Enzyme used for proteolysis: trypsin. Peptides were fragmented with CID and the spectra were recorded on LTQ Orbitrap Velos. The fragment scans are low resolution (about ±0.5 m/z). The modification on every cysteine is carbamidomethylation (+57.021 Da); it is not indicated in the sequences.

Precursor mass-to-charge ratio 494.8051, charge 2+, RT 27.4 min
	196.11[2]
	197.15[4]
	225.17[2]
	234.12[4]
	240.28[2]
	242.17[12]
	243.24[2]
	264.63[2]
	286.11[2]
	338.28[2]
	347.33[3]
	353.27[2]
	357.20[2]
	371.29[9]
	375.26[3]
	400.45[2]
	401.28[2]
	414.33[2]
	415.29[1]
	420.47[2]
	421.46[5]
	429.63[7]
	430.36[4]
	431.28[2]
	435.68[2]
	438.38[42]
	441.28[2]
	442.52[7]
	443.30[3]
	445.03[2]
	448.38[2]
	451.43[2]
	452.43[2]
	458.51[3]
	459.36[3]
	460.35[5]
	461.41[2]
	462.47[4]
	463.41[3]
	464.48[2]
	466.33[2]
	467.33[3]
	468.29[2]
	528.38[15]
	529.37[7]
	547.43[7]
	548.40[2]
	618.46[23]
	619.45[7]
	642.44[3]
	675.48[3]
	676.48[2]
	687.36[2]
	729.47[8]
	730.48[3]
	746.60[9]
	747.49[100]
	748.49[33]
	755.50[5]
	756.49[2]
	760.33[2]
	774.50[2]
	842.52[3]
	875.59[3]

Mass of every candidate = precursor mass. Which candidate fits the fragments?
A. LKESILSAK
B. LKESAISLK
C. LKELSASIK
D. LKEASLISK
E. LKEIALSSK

Candidate D: LKEASLISK. Matching the b and y ions to the spectrum gives 10 for A, 14 for B, 12 for C, 16 for D and 10 for E.

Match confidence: confident, 99%
Fragment annotation: 234.12 -> y2 | 347.33 -> y3 | 460.35 -> y4 | 547.43 -> y5 | 618.46 -> y6 | 747.49 -> y7 | 875.59 -> y8 | 438.38 -> y8^2 | 242.17 -> b2 | 371.29 -> b3 | 642.44 -> b6 | 755.50 -> b7 | 842.52 -> b8 | 729.47 -> y7-H2O | 414.33 -> a4 | 461.41 -> y4+i | 548.40 -> y5+i | 619.45 -> y6+i | 748.49 -> y7+i | 756.49 -> b7+i